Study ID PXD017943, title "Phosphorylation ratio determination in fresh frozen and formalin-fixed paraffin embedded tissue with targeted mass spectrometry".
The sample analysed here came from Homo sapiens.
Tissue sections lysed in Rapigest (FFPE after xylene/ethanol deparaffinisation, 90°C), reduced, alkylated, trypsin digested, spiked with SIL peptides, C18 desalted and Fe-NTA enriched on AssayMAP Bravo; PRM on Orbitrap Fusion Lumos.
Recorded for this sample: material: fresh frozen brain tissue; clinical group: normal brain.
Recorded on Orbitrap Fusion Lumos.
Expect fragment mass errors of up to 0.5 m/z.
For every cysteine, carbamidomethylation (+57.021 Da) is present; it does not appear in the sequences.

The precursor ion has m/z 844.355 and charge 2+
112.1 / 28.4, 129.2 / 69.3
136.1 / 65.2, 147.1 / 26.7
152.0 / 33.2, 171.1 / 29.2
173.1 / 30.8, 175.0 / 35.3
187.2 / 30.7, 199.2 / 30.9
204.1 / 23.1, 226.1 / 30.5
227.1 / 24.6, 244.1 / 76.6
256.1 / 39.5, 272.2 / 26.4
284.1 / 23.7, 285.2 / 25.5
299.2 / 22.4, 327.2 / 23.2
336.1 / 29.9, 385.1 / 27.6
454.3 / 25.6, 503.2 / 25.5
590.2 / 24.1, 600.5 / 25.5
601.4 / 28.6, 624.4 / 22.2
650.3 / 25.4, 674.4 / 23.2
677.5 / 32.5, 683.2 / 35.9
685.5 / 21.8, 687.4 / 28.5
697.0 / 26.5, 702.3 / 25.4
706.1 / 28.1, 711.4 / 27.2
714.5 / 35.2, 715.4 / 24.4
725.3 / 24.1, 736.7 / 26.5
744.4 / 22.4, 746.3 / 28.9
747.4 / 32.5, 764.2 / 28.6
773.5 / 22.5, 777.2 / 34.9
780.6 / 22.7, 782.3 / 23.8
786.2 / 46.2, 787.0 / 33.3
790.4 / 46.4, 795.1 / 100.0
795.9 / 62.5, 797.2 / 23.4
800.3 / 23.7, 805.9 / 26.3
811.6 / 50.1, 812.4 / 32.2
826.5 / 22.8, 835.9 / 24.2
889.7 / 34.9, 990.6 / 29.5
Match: S(ph)EGESQTVLSSGSDPK (90%); alternatively SEGES(ph)QTVLSSGSDPK (10%)
The peaks do not settle the modification site.
Theoretical neutral mass: 1686.6986 Da; Measured neutral mass: 1686.695 Da; Order not shown by the fragments: S1-Q6, G12-D14
Annotated peaks for the first candidate:
ion	m/z
y1 +K	147.1
y2 +P	244.1
y5 +GSD	503.2
y6 +S	590.2
y7 +S	677.5
y8 +L	790.4
y9 +V	889.7
y10 +T	990.6
y1-18	129.2
y2-18	226.1
y8-17	773.5
b2-98	199.2
b3-98	256.1
b3-18	336.1
b4-98	385.1
b6-98	600.5
b7-17	782.3
b8-98	800.3
prec-98^2	795.1